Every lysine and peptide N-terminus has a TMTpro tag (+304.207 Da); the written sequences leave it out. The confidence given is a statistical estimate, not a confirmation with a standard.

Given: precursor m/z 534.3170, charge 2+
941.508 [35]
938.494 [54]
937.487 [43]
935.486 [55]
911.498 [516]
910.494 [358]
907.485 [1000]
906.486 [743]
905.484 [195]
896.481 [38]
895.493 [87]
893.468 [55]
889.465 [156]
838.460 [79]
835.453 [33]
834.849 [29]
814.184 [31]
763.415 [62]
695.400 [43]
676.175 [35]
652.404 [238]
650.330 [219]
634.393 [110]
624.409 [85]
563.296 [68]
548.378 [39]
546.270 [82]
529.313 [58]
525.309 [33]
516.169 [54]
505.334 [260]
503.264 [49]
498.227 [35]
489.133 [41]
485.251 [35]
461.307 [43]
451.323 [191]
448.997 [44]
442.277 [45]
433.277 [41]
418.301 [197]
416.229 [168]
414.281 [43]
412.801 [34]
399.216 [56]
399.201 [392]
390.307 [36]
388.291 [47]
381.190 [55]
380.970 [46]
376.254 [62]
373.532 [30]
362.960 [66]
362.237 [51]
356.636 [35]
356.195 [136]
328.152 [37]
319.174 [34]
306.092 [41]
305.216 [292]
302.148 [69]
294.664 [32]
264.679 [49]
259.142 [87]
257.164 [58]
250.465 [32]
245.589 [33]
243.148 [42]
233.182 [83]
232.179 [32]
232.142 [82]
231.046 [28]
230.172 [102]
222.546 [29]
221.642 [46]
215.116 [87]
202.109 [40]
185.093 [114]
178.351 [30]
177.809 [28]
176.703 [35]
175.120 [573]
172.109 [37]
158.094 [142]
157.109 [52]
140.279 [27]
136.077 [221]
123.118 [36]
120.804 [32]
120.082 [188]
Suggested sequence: LSFPSGR, probability 99%
PTMs: only the fixed ones | Intensity explained: 35% | Species: Mus musculus | Measured neutral mass: 1066.619 Da | Order not fixed by the main ion series: none
Peaks accounted for:
  120.08 immonium F
  157.11 y1-H2O
  158.09 y1-NH3
  175.12 y1
  215.12 y2-NH3
  232.14 y2
  302.15 y3-NH3
  305.22 intact tag
  319.17 y3
  390.31 a1
  399.20 y4-NH3
  416.23 y4
  418.30 b1
  505.33 b2
  525.31 precursor-H2O²⁺
  546.27 y5-NH3
  563.30 y5
  624.41 a3
  634.39 b3-H2O
  650.33 y6
  652.40 b3

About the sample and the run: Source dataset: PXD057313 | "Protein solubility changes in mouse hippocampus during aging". This sample is of Mus musculus origin. Proteolytic enzyme: trypsin. Data were collected with HCD fragmentation on Orbitrap Exploris 480.